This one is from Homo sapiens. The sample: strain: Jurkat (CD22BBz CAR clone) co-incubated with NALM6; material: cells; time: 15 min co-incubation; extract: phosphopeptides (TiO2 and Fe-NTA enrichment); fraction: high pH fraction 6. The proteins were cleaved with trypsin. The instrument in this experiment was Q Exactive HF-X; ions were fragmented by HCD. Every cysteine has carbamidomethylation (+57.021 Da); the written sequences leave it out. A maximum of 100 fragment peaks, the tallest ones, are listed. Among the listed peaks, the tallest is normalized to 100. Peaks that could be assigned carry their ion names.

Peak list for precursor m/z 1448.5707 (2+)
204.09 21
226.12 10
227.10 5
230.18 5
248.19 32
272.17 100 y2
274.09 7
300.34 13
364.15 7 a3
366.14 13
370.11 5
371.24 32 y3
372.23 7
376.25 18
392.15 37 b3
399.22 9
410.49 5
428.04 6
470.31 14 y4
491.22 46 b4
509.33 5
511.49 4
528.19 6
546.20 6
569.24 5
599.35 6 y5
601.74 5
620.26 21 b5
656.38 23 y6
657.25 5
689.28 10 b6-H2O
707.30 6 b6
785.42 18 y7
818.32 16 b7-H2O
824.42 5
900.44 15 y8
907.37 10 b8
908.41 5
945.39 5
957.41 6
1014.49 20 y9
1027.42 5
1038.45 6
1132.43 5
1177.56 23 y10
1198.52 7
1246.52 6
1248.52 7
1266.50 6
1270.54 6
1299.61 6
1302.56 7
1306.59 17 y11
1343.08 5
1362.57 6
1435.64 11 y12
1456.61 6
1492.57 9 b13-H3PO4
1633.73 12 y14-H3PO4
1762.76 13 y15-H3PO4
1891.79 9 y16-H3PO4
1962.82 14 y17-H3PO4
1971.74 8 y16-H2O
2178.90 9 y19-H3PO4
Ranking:
  (+42.01)-SDFVESEAEES(+79.97)EEEYNDEGEVVPR, confident, 99%
Monoisotopic mass: 2895.1131 Da
Precursor error: +4.7 ppm
Matched intensity: 63%
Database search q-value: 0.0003
Protein: Transcription elongation factor SPT6 (SUPT6H, Q7KZ85)
Protein positions: 2-25
Taxon: Homo sapiens
Residues whose order the peaks leave open: S1-F3, E7-A8, E9-E12, P23-R24